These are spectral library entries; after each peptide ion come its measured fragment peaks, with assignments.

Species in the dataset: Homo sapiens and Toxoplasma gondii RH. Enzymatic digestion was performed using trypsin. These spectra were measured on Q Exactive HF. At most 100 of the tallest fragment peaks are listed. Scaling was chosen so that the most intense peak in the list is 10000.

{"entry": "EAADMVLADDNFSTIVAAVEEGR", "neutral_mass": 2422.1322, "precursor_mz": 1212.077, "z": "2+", "Mz": [232.140, 318.111, 346.143, 361.184, 369.141, 376.117, 387.151, 424.179, 442.195, 486.215, 488.218, 490.223, 500.181, 518.189, 530.269, 541.270, 553.232, 572.254, 589.297, 599.245, 617.257, 660.330, 731.370, 811.172, 830.441, 920.373, 943.512, 1044.571, 1131.592, 1233.047, 1278.661, 1392.707, 1507.729, 1605.800, 1622.784, 1693.803, 1806.870], "RelativeIntensity": [127, 111, 110, 242, 400, 107, 300, 238, 385, 135, 231, 726, 261, 474, 150, 118, 105, 187, 629, 300, 649, 889, 1722, 223, 2272, 238, 1052, 1254, 3059, 432, 1455, 3276, 3533, 908, 5576, 10000, 9614], "annotation": ["y2", "internal-ADM", "internal-DMV", "y3", "b4-18", "", "b4", "", "", "", "", "y4", "b5-18", "b5", "", "", "", "", "y5", "b6-18", "b6", "y6", "y7", "", "y8", "", "y9", "y10", "y11", "", "y12", "y13", "y14", "", "y15", "y16", "y17"]}
How sure: 99%

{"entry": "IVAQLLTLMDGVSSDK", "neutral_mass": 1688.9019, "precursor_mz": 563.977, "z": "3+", "Mz": [110.072, 120.081, 129.103, 130.087, 136.076, 147.113, 155.082, 157.134, 169.134, 175.119, 183.150, 184.075, 185.131, 185.165, 187.145, 197.129, 199.182, 200.103, 201.125, 211.143, 213.161, 215.139, 217.136, 226.119, 227.175, 233.165, 250.046, 262.140, 268.166, 288.205, 299.173, 310.212, 313.189, 349.175, 353.257, 381.251, 412.255, 436.205, 480.328, 502.337, 507.315, 525.345, 538.714, 592.298, 633.378, 707.324, 721.472, 727.916, 746.463, 838.364, 859.541, 916.566, 1013.614], "RelativeIntensity": [137, 443, 298, 107, 263, 124, 211, 149, 126, 356, 203, 148, 129, 308, 208, 180, 178, 251, 114, 134, 279, 242, 133, 183, 228, 121, 111, 172, 765, 205, 218, 247, 269, 377, 300, 357, 560, 1121, 388, 770, 1112, 670, 457, 1224, 3245, 3809, 763, 792, 3916, 2023, 1941, 10000, 1674], "annotation": ["", "", "y1-18", "y1-17", "", "y1", "", "", "", "", "", "", "", "a2", "", "", "", "", "", "", "b2", "", "", "", "", "", "", "y2", "", "", "internal-VAQ", "", "internal-AQL", "y3", "", "", "b4", "y4", "", "", "", "b5", "", "y6", "", "y7", "", "", "", "y8", "", "", ""]}
How sure: 99%